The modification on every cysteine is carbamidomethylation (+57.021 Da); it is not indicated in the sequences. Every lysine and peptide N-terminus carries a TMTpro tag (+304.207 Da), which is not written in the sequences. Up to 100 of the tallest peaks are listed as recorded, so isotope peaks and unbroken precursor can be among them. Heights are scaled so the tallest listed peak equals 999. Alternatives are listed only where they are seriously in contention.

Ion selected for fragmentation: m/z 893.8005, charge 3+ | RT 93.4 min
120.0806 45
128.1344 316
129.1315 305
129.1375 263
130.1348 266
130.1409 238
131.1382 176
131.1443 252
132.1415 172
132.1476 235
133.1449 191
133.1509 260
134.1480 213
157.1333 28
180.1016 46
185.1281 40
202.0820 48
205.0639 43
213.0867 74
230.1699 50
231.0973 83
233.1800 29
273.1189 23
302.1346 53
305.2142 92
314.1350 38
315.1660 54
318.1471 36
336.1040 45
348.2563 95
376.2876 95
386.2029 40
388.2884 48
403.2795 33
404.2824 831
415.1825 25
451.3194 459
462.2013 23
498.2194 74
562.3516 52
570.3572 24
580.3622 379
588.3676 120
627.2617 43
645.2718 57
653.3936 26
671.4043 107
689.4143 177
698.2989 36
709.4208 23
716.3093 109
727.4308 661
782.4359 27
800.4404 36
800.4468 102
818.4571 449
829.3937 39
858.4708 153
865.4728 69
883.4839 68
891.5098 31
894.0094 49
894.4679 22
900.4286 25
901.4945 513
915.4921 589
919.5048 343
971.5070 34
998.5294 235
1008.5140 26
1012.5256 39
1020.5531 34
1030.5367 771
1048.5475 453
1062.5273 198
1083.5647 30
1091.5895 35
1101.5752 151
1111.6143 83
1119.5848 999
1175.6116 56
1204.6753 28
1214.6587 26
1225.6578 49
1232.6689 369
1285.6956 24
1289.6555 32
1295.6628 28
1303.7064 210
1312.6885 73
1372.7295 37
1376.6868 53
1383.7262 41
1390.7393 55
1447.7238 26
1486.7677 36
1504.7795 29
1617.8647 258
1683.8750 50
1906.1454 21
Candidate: VPSTETEALASNLM[+15.9949]GMFEK (firm)
Modifications: oxidation on M14
Elemental formula: C104[13C]14H193N23[15N]4O38S2
Precursor mass error: +0.2 ppm
Matched intensity: 92%
Bond coverage: 17 of 18
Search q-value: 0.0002
Source protein: Rab GDP dissociation inhibitor alpha (Gdi1, P50398)
Protein positions: 119-137
Organism: Rattus norvegicus
Neutral mass: 2678.380 Da
Order not fixed by the main ion series: P2-S3
Peak identities:
- 120.0806: Imm-F
- 128.1344: reporter ion
- 129.1315: reporter ion
- 129.1375: reporter ion
- 130.1348: reporter ion
- 130.1409: reporter ion
- 131.1382: reporter ion
- 131.1443: reporter ion
- 132.1415: reporter ion
- 132.1476: reporter ion
- 133.1449: reporter ion
- 133.1509: reporter ion
- 134.1480: reporter ion
- 157.1333: int(AL-CO)
- 185.1281: int(AL)
- 202.0820: int(SN)
- 205.0639: int(M[+15.9949]G)
- 213.0867: int(TE-H2O)
- 231.0973: int(TE)
- 273.1189: int(ASN)
- 302.1346: int(TEA)
- 305.2142: whole tag
- 315.1660: int(SNL)
- 318.1471: int(LM[+15.9949]G)
- 336.1040: int(M[+15.9949]GM)
- 376.2876: a1
- 386.2029: int(LASN)
- 404.2824: b1
- 415.1825: int(PSTE)
- 451.3194: y1
- 462.2013: int(SNLM[+15.9949])
- 562.3516: y2-H2O
- 570.3572: b3-H2O
- 580.3622: y2
- 588.3676: b3
- 645.2718: int(PSTETE)
- 671.4043: b4-H2O
- 689.4143: b4
- 709.4208: y3-H2O
- 727.4308: y3
- 800.4468: b5-H2O
- 818.4571: b5
- 858.4708: y4
- 891.5098: a6
- 901.4945: b6-H2O
- 915.4921: y5
- 919.5048: b6
- 998.5294: y6-CH4SO
- 1020.5531: a7
- 1030.5367: b7-H2O
- 1048.5475: b7
- 1062.5273: y6
- 1091.5895: a8
- 1101.5752: b8-H2O
- 1111.6143: y7-CH4SO
- 1119.5848: b8
- 1175.6116: y7
- 1204.6753: a9
- 1214.6587: b9-H2O
- 1225.6578: y8-CH4SO
- 1232.6689: b9
- 1285.6956: b10-H2O
- 1289.6555: y8
- 1303.7064: b10
- 1312.6885: y9-CH4SO
- 1372.7295: b11-H2O
- 1376.6868: y9
- 1383.7262: y10-CH4SO
- 1390.7393: b11
- 1447.7238: y10
- 1486.7677: b12-H2O
- 1504.7795: b12
- 1617.8647: b13

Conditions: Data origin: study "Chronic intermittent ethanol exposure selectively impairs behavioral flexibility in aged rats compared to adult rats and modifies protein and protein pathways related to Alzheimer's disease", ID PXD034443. This one is from Rattus norvegicus. The sample: material: hippocampus; time: aged (70 weeks old at start); tmt mix: ethanol gavage and water gavage rats; fraction: 17. The proteins were cleaved with trypsin. Instrument = Q Exactive HF.